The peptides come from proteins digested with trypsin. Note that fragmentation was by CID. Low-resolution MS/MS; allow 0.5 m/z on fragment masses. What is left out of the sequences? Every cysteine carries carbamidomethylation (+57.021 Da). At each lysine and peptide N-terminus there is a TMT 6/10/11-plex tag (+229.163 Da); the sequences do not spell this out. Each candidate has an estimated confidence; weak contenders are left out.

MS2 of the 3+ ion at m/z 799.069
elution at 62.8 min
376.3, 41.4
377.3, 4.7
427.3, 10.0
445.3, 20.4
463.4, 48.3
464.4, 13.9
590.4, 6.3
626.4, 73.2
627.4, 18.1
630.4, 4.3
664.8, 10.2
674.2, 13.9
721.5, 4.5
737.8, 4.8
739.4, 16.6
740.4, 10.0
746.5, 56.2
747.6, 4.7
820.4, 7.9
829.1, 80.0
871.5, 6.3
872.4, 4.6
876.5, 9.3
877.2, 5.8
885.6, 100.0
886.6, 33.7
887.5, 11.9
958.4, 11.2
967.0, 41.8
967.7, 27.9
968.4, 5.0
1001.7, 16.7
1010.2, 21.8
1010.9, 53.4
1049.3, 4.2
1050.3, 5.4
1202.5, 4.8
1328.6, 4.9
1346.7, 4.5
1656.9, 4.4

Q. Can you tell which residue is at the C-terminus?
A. Lysine (K).

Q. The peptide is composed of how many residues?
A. It has 17 residues.

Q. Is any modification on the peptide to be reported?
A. None.

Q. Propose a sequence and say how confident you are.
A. NTPPTMDTDGSYFLYSK [0.99]

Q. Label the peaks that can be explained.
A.
y1	376.3
y1 iso1	377.3
b2-H2O	427.3
b2	445.3
y2	463.4
y2 iso1	464.4
y3	626.4
y3 iso1	627.4
b10^2	630.4
b11-H2O^2	664.8
b11^2	674.2
y4-H2O	721.5
y4	739.4
b12-H2O^2	746.5
b13^2	829.1
b6	871.5
b14-H2O^2	876.5
b14^2	885.6
y5	886.6
y5 iso1	887.5
b15^2	967.0
b7-H2O	968.4
b16-H2O^2	1001.7
b16^2	1010.9
b9	1202.5
b11-H2O	1328.6
b11	1346.7
b13	1656.9